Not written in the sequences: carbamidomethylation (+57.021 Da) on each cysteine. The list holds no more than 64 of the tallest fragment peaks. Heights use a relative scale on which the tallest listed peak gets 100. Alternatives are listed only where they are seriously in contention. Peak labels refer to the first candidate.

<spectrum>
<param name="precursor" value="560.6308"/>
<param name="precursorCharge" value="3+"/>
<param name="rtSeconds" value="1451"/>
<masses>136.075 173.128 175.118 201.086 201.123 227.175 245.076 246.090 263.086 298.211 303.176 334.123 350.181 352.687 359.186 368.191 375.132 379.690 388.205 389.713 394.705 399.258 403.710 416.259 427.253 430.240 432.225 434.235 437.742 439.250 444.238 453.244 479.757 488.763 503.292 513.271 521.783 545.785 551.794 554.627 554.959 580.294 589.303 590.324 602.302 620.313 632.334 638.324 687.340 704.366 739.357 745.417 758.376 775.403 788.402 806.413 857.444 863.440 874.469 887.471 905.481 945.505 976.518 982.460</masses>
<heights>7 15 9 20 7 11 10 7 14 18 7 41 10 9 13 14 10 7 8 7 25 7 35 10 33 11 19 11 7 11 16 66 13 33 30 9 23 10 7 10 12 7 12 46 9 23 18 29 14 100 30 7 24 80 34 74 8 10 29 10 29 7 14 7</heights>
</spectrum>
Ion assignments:
173.128 → int SL-CO
175.118 → y1
201.086 → b2
201.123 → int SL
303.176 → y2
352.687 → y6++
359.186 → b7-H2O++
368.191 → b7++
379.690 → y7-NH3++
388.205 → y7++
394.705 → b8-H2O++
403.710 → b8++
416.259 → y3
437.742 → y8++
444.238 → b9-H2O++
453.244 → b9++
479.757 → b10-H2O++
488.763 → b10++
503.292 → y4
513.271 → y10-NH3++
521.783 → y10++
545.785 → b11++
554.627 → precursor-H2O+++
554.959 → precursor-NH3+++
580.294 → b12-H2O++
589.303 → b12++
590.324 → y5
620.313 → b6-H2O
638.324 → b6
687.340 → y6-NH3
704.366 → y6
758.376 → y7-NH3
775.403 → y7
788.402 → b8-H2O
806.413 → b8
857.444 → y8-NH3
874.469 → y8
887.471 → b9-H2O
905.481 → b9
945.505 → y9
976.518 → b10
Suggested sequence: EARPPSPAVANSSLQR (almost certain, 99%)
Mods: none | Molecular formula: C70H118N24O24 | Calculated monoisotopic mass: 1678.8751 Da | Precursor error: -2.7 ppm | Share of listed intensity explained: 75% | Backbone bonds with an ion: 11 of 15 | Precursor neutral mass: 1678.871 Da | Order taken from the database: E1-A2, R3-S6
Probably mixed in: MNEITTPGTR [z=2] - b2 246.090, b3 375.132, y4 430.240, y6 632.334, y7 745.417

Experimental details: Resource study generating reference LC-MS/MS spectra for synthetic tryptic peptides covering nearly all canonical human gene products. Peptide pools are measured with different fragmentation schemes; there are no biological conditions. Sample conditions: run type: standard. Fragmentation = HCD. Source: synthetic peptides.